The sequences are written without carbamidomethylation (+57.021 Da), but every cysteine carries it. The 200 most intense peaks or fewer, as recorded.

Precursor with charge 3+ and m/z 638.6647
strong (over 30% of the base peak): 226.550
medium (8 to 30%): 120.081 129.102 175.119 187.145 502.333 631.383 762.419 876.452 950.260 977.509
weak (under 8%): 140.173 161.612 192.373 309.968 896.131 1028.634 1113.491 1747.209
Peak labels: 175.12 y1, 502.33 y4, 631.38 y5, 762.42 y6, 876.45 y7, 977.51 y8, 120.08 immonium F
Suggested sequence: SKEFQAFVTNMETLIR - 90%
Elemental formula: C85H136N22O26S; Theoretical neutral mass: 1912.9717 Da; Share of listed intensity explained: 37%; Cleavages seen: 6 of 15; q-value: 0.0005; Neutral mass: 1912.972 Da

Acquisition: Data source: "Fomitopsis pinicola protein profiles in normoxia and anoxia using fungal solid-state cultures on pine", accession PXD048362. The material is from Fomitopsis pinicola. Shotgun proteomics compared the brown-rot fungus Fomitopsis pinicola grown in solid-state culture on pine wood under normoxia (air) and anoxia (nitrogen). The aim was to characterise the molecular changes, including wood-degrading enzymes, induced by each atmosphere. Proteins were proteolysed with trypsin. Instrument | Orbitrap Exploris 480.